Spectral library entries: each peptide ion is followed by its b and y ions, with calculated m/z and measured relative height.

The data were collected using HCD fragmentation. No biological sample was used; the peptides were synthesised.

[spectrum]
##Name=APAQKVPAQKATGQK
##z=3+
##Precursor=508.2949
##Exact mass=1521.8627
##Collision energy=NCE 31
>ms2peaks
147.1128 = 65 = y1
169.0972 = 50 = b2
240.1343 = 23 = b3
368.1928 = 12 = b4
433.2405 = 15 = y4
464.7642 = 38 = y9²⁺
496.2878 = 19 = b5
504.2776 = 35 = y5
510.3035 = 12 = b10²⁺
514.2984 = 27 = y10²⁺
545.8220 = 8 = b11²⁺
578.3458 = 35 = y11²⁺
595.3562 = 23 = b6
596.3458 = 8 = b12²⁺
632.3726 = 31 = y6
642.3751 = 23 = y12²⁺
677.8937 = 100 = y13²⁺
726.4201 = 31 = y14²⁺
760.4312 = 8 = y7
831.4683 = 8 = y8
891.5047 = 8 = b9
928.5211 = 58 = y9
1027.5895 = 12 = y10

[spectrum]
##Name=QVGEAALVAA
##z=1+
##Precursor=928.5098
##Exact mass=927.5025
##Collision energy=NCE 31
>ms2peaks
228.1343 = 48 = b2
285.1557 = 15 = b3
485.2354 = 35 = b5
556.2725 = 100 = b6
669.3566 = 96 = b7
768.4250 = 30 = b8
839.4622 = 9 = b9

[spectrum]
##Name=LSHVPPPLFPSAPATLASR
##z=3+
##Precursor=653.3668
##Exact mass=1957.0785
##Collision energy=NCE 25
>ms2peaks
316.1818 = 6 = b6²⁺
338.1823 = 2 = b3
358.2085 = 12 = y7²⁺
364.7081 = 13 = b7²⁺
393.7271 = 3 = y8²⁺
421.2502 = 10 = b8²⁺
437.2507 = 9 = b4
485.7694 = 100 = y10²⁺
494.7844 = 15 = b9²⁺
534.3035 = 2 = b5
543.3107 = 2 = b10²⁺
547.3198 = 2 = y5
559.3036 = 22 = y11²⁺
586.8268 = 2 = b11²⁺
618.3569 = 3 = y6
622.3453 = 3 = b12²⁺
631.3562 = 1 = b6
712.8984 = 1 = y14²⁺
715.4097 = 54 = y7
728.4090 = 1 = b7
761.4248 = 5 = y15²⁺
786.4468 = 7 = y8
841.4930 = 30 = b8
873.4789 = 14 = y9
970.5316 = 53 = y10
988.5615 = 45 = b9
1117.6000 = 4 = y11
1243.6833 = 2 = b12

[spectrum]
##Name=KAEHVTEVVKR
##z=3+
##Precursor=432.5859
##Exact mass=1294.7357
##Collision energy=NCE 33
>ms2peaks
175.1190 = 56 = y1
233.6241 = 7 = b4²⁺
251.1790 = 9 = y4²⁺
283.1583 = 6 = b5²⁺
303.2139 = 19 = y2
333.6821 = 14 = b6²⁺
366.2242 = 22 = y6²⁺
398.2034 = 8 = b7²⁺
402.2823 = 50 = y3
466.2408 = 61 = b4
484.2878 = 24 = y8²⁺
501.3507 = 55 = y4
548.8091 = 11 = y9²⁺
565.3093 = 9 = b5
584.3276 = 33 = y10²⁺
630.3933 = 63 = y5
731.4410 = 100 = y6
830.5094 = 25 = y7

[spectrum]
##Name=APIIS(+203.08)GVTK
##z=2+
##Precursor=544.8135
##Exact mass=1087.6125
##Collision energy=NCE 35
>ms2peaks
147.1128 = 14 = y1
169.0972 = 59 = b2
248.1605 = 49 = y2
282.1812 = 81 = b3
347.2289 = 12 = y3
395.2653 = 33 = b4
404.2504 = 100 = y4
807.4458 = 2 = y6